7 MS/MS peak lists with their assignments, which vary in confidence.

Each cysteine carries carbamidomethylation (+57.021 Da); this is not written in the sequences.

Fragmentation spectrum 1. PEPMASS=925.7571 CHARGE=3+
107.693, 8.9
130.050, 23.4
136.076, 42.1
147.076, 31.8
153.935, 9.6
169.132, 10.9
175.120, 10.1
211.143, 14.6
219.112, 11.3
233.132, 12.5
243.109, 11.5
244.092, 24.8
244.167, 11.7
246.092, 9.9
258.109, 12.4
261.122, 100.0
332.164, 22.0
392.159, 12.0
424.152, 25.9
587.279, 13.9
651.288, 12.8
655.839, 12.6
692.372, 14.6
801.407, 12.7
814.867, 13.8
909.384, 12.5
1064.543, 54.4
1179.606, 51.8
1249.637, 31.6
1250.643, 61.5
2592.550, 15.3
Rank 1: FEM(+15.99)QVQELTDIATQLNQSQYMNQ (prob. 60%) or none of these (prob. 40%)
Explained peaks:
107.693, 8.9 = ?
130.050, 23.4 = y1-NH3+
136.076, 42.1 = immonium Y
147.076, 31.8 = y1+
153.935, 9.6 = ?
169.132, 10.9 = ?
175.120, 10.1 = ?
211.143, 14.6 = ?
219.112, 11.3 = ?
233.132, 12.5 = ?
243.109, 11.5 = y2-H2O+
244.092, 24.8 = y2-NH3+
244.167, 11.7 = ?
246.092, 9.9 = ?
258.109, 12.4 = ?
261.122, 100.0 = y2+
332.164, 22.0 = ?
392.159, 12.0 = y3+
424.152, 25.9 = b3+
587.279, 13.9 = b5-CH4SO+
651.288, 12.8 = b5+
655.839, 12.6 = ?
692.372, 14.6 = ?
801.407, 12.7 = ?
814.867, 13.8 = ?
909.384, 12.5 = ?
1064.543, 54.4 = ?
1179.606, 51.8 = ?
1249.637, 31.6 = ?
1250.643, 61.5 = ?
2592.550, 15.3 = ?

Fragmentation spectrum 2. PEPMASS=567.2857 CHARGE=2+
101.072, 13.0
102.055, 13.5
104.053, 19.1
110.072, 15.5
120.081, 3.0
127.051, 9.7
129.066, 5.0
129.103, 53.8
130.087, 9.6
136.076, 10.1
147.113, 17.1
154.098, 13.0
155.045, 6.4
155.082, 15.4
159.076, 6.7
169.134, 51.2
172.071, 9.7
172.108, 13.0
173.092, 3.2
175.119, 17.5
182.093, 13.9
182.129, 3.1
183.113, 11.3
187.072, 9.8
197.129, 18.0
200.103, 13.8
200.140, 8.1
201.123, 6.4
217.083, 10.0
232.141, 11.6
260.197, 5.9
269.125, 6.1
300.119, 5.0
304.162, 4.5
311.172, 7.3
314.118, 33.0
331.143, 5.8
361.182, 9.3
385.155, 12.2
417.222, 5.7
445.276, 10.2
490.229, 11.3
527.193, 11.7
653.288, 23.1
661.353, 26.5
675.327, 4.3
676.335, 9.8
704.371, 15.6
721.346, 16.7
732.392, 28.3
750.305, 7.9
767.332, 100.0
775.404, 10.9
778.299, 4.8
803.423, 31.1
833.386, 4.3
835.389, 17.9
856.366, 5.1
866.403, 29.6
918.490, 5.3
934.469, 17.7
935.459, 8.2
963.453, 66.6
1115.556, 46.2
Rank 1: QAMAASEGQLK (prob. 99%)
Mods: none
Stretches of unproven order: Q1-A2, S6-E7, G8-Q9
Explained peaks:
101.072, 13.0 = a1+
102.055, 13.5 = immonium E
104.053, 19.1 = immonium M
110.072, 15.5 = ?
120.081, 3.0 = ?
127.051, 9.7 = ?
129.066, 5.0 = ?
129.103, 53.8 = y1-H2O+
130.087, 9.6 = y1-NH3+
136.076, 10.1 = ?
147.113, 17.1 = y1+
154.098, 13.0 = ?
155.045, 6.4 = ?
155.082, 15.4 = ?
159.076, 6.7 = ?
169.134, 51.2 = ?
172.071, 9.7 = ?
172.108, 13.0 = a2+
173.092, 3.2 = ?
175.119, 17.5 = ?
182.093, 13.9 = b2-H2O+
182.129, 3.1 = ?
183.113, 11.3 = ?
187.072, 9.8 = ?
197.129, 18.0 = ?
200.103, 13.8 = b2+
200.140, 8.1 = ?
201.123, 6.4 = ?
217.083, 10.0 = ?
232.141, 11.6 = ?
260.197, 5.9 = y2+
269.125, 6.1 = ?
300.119, 5.0 = ?
304.162, 4.5 = ?
311.172, 7.3 = ?
314.118, 33.0 = b3-NH3+
331.143, 5.8 = b3+
361.182, 9.3 = ?
385.155, 12.2 = b4-NH3+
417.222, 5.7 = ?
445.276, 10.2 = y4+
490.229, 11.3 = ?
527.193, 11.7 = ?
653.288, 23.1 = ?
661.353, 26.5 = y6+
675.327, 4.3 = ?
676.335, 9.8 = ?
704.371, 15.6 = ?
721.346, 16.7 = ?
732.392, 28.3 = y7+
750.305, 7.9 = ?
767.332, 100.0 = ?
775.404, 10.9 = ?
778.299, 4.8 = ?
803.423, 31.1 = y8+
833.386, 4.3 = ?
835.389, 17.9 = ?
856.366, 5.1 = b9-H2O+
866.403, 29.6 = ?
918.490, 5.3 = ?
934.469, 17.7 = y9+
935.459, 8.2 = ?
963.453, 66.6 = ?
1115.556, 46.2 = ?

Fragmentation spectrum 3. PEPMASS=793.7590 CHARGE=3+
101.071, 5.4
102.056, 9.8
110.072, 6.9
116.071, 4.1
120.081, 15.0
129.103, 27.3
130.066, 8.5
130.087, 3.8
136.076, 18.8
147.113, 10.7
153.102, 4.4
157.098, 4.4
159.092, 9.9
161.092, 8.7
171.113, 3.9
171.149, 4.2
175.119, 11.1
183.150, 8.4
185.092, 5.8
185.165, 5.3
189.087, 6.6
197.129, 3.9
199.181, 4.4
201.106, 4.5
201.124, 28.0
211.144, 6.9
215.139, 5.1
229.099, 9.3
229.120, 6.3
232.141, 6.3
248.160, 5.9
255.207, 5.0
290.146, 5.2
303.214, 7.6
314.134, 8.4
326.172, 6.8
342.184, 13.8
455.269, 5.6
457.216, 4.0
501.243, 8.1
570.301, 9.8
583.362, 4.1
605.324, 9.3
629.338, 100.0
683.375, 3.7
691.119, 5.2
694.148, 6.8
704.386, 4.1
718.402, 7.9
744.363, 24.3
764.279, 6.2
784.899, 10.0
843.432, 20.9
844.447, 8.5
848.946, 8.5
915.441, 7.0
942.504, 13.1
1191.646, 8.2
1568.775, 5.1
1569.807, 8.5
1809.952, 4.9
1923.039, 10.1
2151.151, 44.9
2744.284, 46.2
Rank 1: DLPMLLKPLEESAVVDPNDRK (prob. 99%)
Mods: none
Stretches of unproven order: D1-L2, P8-A13, P17-D19
Explained peaks:
101.071, 5.4 = ?
102.056, 9.8 = immonium E
110.072, 6.9 = ?
116.071, 4.1 = ?
120.081, 15.0 = ?
129.103, 27.3 = y1-H2O+
130.066, 8.5 = ?
130.087, 3.8 = y1-NH3+
136.076, 18.8 = ?
147.113, 10.7 = y1+
153.102, 4.4 = ?
157.098, 4.4 = ?
159.092, 9.9 = ?
161.092, 8.7 = ?
171.113, 3.9 = int AV
171.149, 4.2 = ?
175.119, 11.1 = ?
183.150, 8.4 = int LP-CO
185.092, 5.8 = ?
185.165, 5.3 = ?
189.087, 6.6 = ?
197.129, 3.9 = ?
199.181, 4.4 = ?
201.106, 4.5 = int PM-CO
201.124, 28.0 = a2+
211.144, 6.9 = int LP
215.139, 5.1 = ?
229.099, 9.3 = int PM
229.120, 6.3 = b2+
232.141, 6.3 = ?
248.160, 5.9 = ?
255.207, 5.0 = ?
290.146, 5.2 = ?
303.214, 7.6 = y2+
314.134, 8.4 = ?
326.172, 6.8 = b3+
342.184, 13.8 = int LPM
455.269, 5.6 = int LPML
457.216, 4.0 = b4+
501.243, 8.1 = ?
570.301, 9.8 = b5+
583.362, 4.1 = int PMLLK
605.324, 9.3 = ?
629.338, 100.0 = y5+
683.375, 3.7 = b6+
691.119, 5.2 = ?
694.148, 6.8 = ?
704.386, 4.1 = ?
718.402, 7.9 = ?
744.363, 24.3 = y6+
764.279, 6.2 = ?
784.899, 10.0 = y14++
843.432, 20.9 = y7+
844.447, 8.5 = ?
848.946, 8.5 = y15++
915.441, 7.0 = ?
942.504, 13.1 = y8+
1191.646, 8.2 = ?
1568.775, 5.1 = y14+
1569.807, 8.5 = ?
1809.952, 4.9 = y16+
1923.039, 10.1 = y17+
2151.151, 44.9 = y19+
2744.284, 46.2 = ?

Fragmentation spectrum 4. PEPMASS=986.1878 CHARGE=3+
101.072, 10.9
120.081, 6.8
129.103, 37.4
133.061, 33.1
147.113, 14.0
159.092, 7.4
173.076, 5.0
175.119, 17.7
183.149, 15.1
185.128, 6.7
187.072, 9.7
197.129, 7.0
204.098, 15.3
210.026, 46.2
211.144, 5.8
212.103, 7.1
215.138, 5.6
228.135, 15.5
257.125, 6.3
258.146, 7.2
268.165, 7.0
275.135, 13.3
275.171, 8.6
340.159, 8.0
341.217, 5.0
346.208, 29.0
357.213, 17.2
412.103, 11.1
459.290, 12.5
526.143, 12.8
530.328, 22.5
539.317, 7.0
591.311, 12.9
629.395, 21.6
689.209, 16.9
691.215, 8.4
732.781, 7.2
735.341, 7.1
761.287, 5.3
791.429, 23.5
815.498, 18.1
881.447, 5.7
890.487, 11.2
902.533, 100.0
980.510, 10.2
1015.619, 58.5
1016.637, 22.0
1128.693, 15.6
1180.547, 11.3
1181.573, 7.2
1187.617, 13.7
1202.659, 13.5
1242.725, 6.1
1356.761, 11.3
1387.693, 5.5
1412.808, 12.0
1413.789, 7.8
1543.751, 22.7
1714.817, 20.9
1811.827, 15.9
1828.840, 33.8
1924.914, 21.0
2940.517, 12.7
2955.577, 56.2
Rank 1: (-17.03)-QEVSKDETTKEQTLNNLLSSVVALAQK (prob. 90%)
Mods: cyclisation to pyroglutamate on the N-terminus
Stretches of unproven order: Q1-L14, S20-V21
Explained peaks:
101.072, 10.9 = immonium Q
120.081, 6.8 = ?
129.103, 37.4 = y1-H2O+
133.061, 33.1 = ?
147.113, 14.0 = y1+
159.092, 7.4 = ?
173.076, 5.0 = ?
175.119, 17.7 = ?
183.149, 15.1 = ?
185.128, 6.7 = int AL
187.072, 9.7 = ?
197.129, 7.0 = int TL-H2O
204.098, 15.3 = ?
210.026, 46.2 = ?
211.144, 5.8 = ?
212.103, 7.1 = ?
215.138, 5.6 = int TL
228.135, 15.5 = int LN
257.125, 6.3 = ?
258.146, 7.2 = y2-NH3+
268.165, 7.0 = ?
275.135, 13.3 = ?
275.171, 8.6 = y2+
340.159, 8.0 = ?
341.217, 5.0 = int NLL
346.208, 29.0 = y3+
357.213, 17.2 = int SVVA
412.103, 11.1 = ?
459.290, 12.5 = y4+
526.143, 12.8 = ?
530.328, 22.5 = y5+
539.317, 7.0 = ?
591.311, 12.9 = ?
629.395, 21.6 = y6+
689.209, 16.9 = ?
691.215, 8.4 = ?
732.781, 7.2 = ?
735.341, 7.1 = b13-H2O++
761.287, 5.3 = ?
791.429, 23.5 = ?
815.498, 18.1 = y8+
881.447, 5.7 = ?
890.487, 11.2 = ?
902.533, 100.0 = y9+
980.510, 10.2 = precursor-NH3+++
1015.619, 58.5 = y10+
1016.637, 22.0 = ?
1128.693, 15.6 = y11+
1180.547, 11.3 = ?
1181.573, 7.2 = ?
1187.617, 13.7 = ?
1202.659, 13.5 = ?
1242.725, 6.1 = y12+
1356.761, 11.3 = y13+
1387.693, 5.5 = ?
1412.808, 12.0 = ?
1413.789, 7.8 = ?
1543.751, 22.7 = ?
1714.817, 20.9 = b15+
1811.827, 15.9 = b16-NH3+
1828.840, 33.8 = b16+
1924.914, 21.0 = b17-NH3+
2940.517, 12.7 = ?
2955.577, 56.2 = ?

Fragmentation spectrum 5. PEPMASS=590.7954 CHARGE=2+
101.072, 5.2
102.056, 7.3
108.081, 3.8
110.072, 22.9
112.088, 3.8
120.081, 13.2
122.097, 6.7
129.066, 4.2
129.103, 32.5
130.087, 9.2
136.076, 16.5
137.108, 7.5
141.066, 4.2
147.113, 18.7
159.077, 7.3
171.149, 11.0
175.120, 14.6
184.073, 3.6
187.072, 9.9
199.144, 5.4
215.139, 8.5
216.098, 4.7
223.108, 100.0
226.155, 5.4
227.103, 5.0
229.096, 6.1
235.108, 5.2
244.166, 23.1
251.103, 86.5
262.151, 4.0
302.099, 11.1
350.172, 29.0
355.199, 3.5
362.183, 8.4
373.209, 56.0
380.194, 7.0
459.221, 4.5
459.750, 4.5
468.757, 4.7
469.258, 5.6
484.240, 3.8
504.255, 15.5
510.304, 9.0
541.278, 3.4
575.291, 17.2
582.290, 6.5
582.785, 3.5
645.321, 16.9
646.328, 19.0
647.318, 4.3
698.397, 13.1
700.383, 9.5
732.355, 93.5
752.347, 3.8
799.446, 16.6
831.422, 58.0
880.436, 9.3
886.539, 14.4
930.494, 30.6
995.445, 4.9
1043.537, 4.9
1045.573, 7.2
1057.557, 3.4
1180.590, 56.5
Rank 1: SYVVSGSQPEK (prob. 99%)
Mods: none
Stretches of unproven order: S1-Y2, G6-Q8, P9-E10
Explained peaks:
101.072, 5.2 = immonium Q
102.056, 7.3 = immonium E
108.081, 3.8 = ?
110.072, 22.9 = ?
112.088, 3.8 = ?
120.081, 13.2 = ?
122.097, 6.7 = ?
129.066, 4.2 = ?
129.103, 32.5 = y1-H2O+
130.087, 9.2 = y1-NH3+
136.076, 16.5 = immonium Y
137.108, 7.5 = ?
141.066, 4.2 = ?
147.113, 18.7 = y1+
159.077, 7.3 = ?
171.149, 11.0 = int VV-CO
175.120, 14.6 = ?
184.073, 3.6 = ?
187.072, 9.9 = ?
199.144, 5.4 = int VV
215.139, 8.5 = ?
216.098, 4.7 = int SQ
223.108, 100.0 = a2+
226.155, 5.4 = ?
227.103, 5.0 = int PE
229.096, 6.1 = ?
235.108, 5.2 = ?
244.166, 23.1 = ?
251.103, 86.5 = b2+
262.151, 4.0 = ?
302.099, 11.1 = ?
350.172, 29.0 = b3+
355.199, 3.5 = y3-H2O+
362.183, 8.4 = ?
373.209, 56.0 = y3+
380.194, 7.0 = ?
459.221, 4.5 = ?
459.750, 4.5 = ?
468.757, 4.7 = ?
469.258, 5.6 = ?
484.240, 3.8 = y4-NH3+
504.255, 15.5 = ?
510.304, 9.0 = ?
541.278, 3.4 = ?
575.291, 17.2 = ?
582.290, 6.5 = ?
582.785, 3.5 = ?
645.321, 16.9 = y6+
646.328, 19.0 = ?
647.318, 4.3 = ?
698.397, 13.1 = ?
700.383, 9.5 = ?
732.355, 93.5 = y7+
752.347, 3.8 = ?
799.446, 16.6 = ?
831.422, 58.0 = y8+
880.436, 9.3 = ?
886.539, 14.4 = ?
930.494, 30.6 = y9+
995.445, 4.9 = ?
1043.537, 4.9 = ?
1045.573, 7.2 = ?
1057.557, 3.4 = ?
1180.590, 56.5 = precursor+

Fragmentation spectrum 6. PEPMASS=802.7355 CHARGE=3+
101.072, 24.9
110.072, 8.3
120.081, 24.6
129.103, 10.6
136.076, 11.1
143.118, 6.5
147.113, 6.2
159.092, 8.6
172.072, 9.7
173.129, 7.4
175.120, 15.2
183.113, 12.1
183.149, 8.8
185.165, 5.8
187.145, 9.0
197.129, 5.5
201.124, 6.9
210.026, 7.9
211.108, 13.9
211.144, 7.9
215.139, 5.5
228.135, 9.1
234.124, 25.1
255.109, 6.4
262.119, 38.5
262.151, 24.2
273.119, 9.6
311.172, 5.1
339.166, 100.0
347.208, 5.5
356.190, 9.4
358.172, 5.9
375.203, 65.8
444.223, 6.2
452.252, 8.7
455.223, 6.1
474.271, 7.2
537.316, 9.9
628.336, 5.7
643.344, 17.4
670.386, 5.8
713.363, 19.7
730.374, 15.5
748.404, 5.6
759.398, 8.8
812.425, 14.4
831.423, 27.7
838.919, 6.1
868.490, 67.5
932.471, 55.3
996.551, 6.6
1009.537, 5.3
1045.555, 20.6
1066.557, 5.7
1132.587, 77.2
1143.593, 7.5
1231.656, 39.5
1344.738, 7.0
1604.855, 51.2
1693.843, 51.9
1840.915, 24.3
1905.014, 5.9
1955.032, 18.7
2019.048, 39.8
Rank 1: (-17.03)-QVQLNFPLEDENGAPTTTAHLK (prob. 90%)
Mods: cyclisation to pyroglutamate on the N-terminus
Stretches of unproven order: Q1-V2, P7-N12, G13-A14, P15-T16, T17-L21
Explained peaks:
101.072, 24.9 = immonium Q
110.072, 8.3 = immonium H
120.081, 24.6 = immonium F
129.103, 10.6 = y1-H2O+
136.076, 11.1 = ?
143.118, 6.5 = ?
147.113, 6.2 = y1+
159.092, 8.6 = ?
172.072, 9.7 = ?
173.129, 7.4 = ?
175.120, 15.2 = ?
183.113, 12.1 = a2+
183.149, 8.8 = ?
185.165, 5.8 = ?
187.145, 9.0 = ?
197.129, 5.5 = ?
201.124, 6.9 = ?
210.026, 7.9 = ?
211.108, 13.9 = b2+
211.144, 7.9 = ?
215.139, 5.5 = ?
228.135, 9.1 = ?
234.124, 25.1 = ?
255.109, 6.4 = ?
262.119, 38.5 = ?
262.151, 24.2 = ?
273.119, 9.6 = ?
311.172, 5.1 = a3+
339.166, 100.0 = b3+
347.208, 5.5 = ?
356.190, 9.4 = ?
358.172, 5.9 = ?
375.203, 65.8 = int LNF
444.223, 6.2 = ?
452.252, 8.7 = b4+
455.223, 6.1 = ?
474.271, 7.2 = ?
537.316, 9.9 = ?
628.336, 5.7 = ?
643.344, 17.4 = ?
670.386, 5.8 = y6+
713.363, 19.7 = b6+
730.374, 15.5 = ?
748.404, 5.6 = ?
759.398, 8.8 = ?
812.425, 14.4 = ?
831.423, 27.7 = ?
838.919, 6.1 = y16-NH3++
868.490, 67.5 = y8+
932.471, 55.3 = ?
996.551, 6.6 = y10+
1009.537, 5.3 = ?
1045.555, 20.6 = ?
1066.557, 5.7 = ?
1132.587, 77.2 = ?
1143.593, 7.5 = ?
1231.656, 39.5 = ?
1344.738, 7.0 = ?
1604.855, 51.2 = ?
1693.843, 51.9 = y16+
1840.915, 24.3 = y17+
1905.014, 5.9 = ?
1955.032, 18.7 = ?
2019.048, 39.8 = ?

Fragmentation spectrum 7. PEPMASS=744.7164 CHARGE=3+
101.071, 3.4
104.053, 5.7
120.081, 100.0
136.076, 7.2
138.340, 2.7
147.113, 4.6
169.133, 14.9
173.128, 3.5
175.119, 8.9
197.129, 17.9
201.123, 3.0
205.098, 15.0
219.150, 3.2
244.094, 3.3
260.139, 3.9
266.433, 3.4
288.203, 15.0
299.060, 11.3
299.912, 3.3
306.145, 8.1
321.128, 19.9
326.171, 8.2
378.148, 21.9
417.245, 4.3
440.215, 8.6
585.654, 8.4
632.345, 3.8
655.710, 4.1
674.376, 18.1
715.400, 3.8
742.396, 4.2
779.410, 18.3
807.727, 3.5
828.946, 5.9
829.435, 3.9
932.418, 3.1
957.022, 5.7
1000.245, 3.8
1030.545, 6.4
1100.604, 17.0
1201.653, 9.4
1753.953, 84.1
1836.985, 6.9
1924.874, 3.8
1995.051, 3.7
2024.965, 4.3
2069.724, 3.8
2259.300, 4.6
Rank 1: (+42.01)-MFGTPVENLTANQIKEELR (prob. 99%)
Mods: acetylation on the N-terminus
Stretches of unproven order: M1-F2, E7-L9, A11-I14, K15-E16
Explained peaks:
101.071, 3.4 = immonium Q
104.053, 5.7 = immonium M
120.081, 100.0 = immonium F
136.076, 7.2 = ?
138.340, 2.7 = ?
147.113, 4.6 = ?
169.133, 14.9 = int PV-CO
173.128, 3.5 = ?
175.119, 8.9 = y1+
197.129, 17.9 = int PV
201.123, 3.0 = ?
205.098, 15.0 = int FG
219.150, 3.2 = ?
244.094, 3.3 = int EN
260.139, 3.9 = ?
266.433, 3.4 = ?
288.203, 15.0 = y2+
299.060, 11.3 = ?
299.912, 3.3 = ?
306.145, 8.1 = int FGT
321.128, 19.9 = b2+
326.171, 8.2 = int PVE
378.148, 21.9 = b3+
417.245, 4.3 = y3+
440.215, 8.6 = int PVEN
585.654, 8.4 = ?
632.345, 3.8 = ?
655.710, 4.1 = ?
674.376, 18.1 = y5+
715.400, 3.8 = ?
742.396, 4.2 = ?
779.410, 18.3 = y13++
807.727, 3.5 = ?
828.946, 5.9 = y14++
829.435, 3.9 = ?
932.418, 3.1 = ?
957.022, 5.7 = ?
1000.245, 3.8 = ?
1030.545, 6.4 = ?
1100.604, 17.0 = y9+
1201.653, 9.4 = y10+
1753.953, 84.1 = y15+
1836.985, 6.9 = y16-H2O+
1924.874, 3.8 = ?
1995.051, 3.7 = ?
2024.965, 4.3 = ?
2069.724, 3.8 = ?
2259.300, 4.6 = ?

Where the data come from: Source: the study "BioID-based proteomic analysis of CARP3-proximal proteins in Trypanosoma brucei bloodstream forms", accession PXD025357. Species sampled: Trypanosoma brucei. Protein cleavage by trypsin. Recorded on Q Exactive. Charge deconvolution was applied to those fragments whose charge was readable.